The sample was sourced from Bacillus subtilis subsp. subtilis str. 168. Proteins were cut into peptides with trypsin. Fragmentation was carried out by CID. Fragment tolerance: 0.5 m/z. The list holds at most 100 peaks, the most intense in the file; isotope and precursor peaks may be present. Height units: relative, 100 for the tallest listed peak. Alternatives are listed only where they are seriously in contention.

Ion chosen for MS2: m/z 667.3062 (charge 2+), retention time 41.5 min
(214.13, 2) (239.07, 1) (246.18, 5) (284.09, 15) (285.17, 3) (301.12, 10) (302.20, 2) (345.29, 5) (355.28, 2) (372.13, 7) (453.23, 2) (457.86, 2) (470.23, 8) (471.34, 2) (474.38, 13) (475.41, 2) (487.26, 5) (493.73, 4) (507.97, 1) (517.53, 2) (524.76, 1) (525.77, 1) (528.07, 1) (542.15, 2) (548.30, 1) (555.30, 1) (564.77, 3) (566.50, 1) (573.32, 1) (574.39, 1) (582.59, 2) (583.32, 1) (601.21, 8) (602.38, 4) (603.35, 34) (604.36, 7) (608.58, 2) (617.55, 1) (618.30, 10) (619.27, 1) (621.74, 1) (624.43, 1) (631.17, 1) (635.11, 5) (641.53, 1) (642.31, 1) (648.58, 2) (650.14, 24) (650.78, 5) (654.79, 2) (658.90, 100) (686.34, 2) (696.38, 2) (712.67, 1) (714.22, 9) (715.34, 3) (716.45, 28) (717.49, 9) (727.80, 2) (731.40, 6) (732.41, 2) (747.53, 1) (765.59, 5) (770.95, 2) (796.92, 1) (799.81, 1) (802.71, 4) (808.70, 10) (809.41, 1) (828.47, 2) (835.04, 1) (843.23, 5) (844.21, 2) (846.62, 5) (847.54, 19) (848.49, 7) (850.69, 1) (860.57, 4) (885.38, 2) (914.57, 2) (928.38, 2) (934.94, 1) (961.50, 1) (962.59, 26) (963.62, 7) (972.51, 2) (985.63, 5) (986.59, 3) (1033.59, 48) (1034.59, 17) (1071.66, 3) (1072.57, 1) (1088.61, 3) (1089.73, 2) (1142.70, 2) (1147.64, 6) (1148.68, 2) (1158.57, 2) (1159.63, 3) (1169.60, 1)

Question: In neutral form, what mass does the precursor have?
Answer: Mass (neutral) 1332.598 Da, computed as (m/z − 1.00728) × 2.

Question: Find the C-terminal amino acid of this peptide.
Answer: Arginine, symbol R.

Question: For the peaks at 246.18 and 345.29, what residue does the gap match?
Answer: Between the peaks lies a gap of 99.11, matching valine (V), for which the residue mass is 99.07.

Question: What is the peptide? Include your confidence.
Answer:
1. WNADMIEEVAR	90%

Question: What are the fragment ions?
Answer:
y2	246.18
y3	345.29
y4	474.38
y5	603.35
y6	716.45
y7	847.54
y8	962.59
y9	1033.59
y10	1147.64
b2	301.12
b3	372.13
b4	487.26
b5	618.30
b6	731.40
b7	860.57
b9	1088.61
b10	1159.63
b2-NH3	284.09
b3-NH3	355.28
b4-NH3	470.23
b5-NH3	601.21
b6-NH3	714.22
b9-NH3	1071.66
b10-NH3	1142.70
b4-NH3+i	471.34
y4+i	475.41
y5+i	604.36
b5+i	619.27
b6-NH3+i	715.34
y6+i	717.49
b6+i	732.41
y7+i	848.49
y8+i	963.62
y9+i	1034.59
b9-NH3+i	1072.57
b9+i	1089.73
y10+i	1148.68

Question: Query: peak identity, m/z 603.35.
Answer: m/z 603.35 corresponds to y5, i.e. the last 5 residues (EEVAR), charge 1+.

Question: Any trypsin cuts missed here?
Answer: None were missed.

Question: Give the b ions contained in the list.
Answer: b2, b3, b4, b5, b6, b7, b9 and b10.

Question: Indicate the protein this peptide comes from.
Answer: Hydroxymethylpyrimidine/phosphomethylpyrimidine kinase (thiD, O31620), residues 82 to 92.